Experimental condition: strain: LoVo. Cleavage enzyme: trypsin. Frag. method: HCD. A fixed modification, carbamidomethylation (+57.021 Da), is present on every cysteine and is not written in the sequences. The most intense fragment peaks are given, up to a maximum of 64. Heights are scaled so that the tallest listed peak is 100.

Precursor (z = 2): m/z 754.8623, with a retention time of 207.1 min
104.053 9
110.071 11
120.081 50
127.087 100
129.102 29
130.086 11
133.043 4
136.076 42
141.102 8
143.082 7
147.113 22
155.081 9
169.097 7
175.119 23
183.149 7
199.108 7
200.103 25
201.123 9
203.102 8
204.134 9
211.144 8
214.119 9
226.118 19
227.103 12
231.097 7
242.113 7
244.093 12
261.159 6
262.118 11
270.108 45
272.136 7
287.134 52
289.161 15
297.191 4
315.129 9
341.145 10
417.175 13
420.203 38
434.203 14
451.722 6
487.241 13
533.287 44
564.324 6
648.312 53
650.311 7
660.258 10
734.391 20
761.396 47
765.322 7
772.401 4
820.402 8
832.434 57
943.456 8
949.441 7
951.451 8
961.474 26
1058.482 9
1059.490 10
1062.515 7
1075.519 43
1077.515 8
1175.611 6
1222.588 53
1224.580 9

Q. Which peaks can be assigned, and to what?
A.
  104.05 imm. M
  120.08 imm. F
  175.12 y1
  244.09 internal NE
  262.12 internal FN
  270.11 b2-NH3
  272.14 y2-NH3
  287.13 b2
  289.16 y2
  315.13 internal NEA
  417.18 b3-NH3
  420.20 y3
  434.20 b3
  533.29 y4
  648.31 y5
  660.26 b5-NH3
  761.40 y6
  832.43 y7
  961.47 y8
  1075.52 y9
  1222.59 y10

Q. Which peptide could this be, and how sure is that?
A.
1) [+43.0058]-DKFNEALDIMNR (prob. 0.99)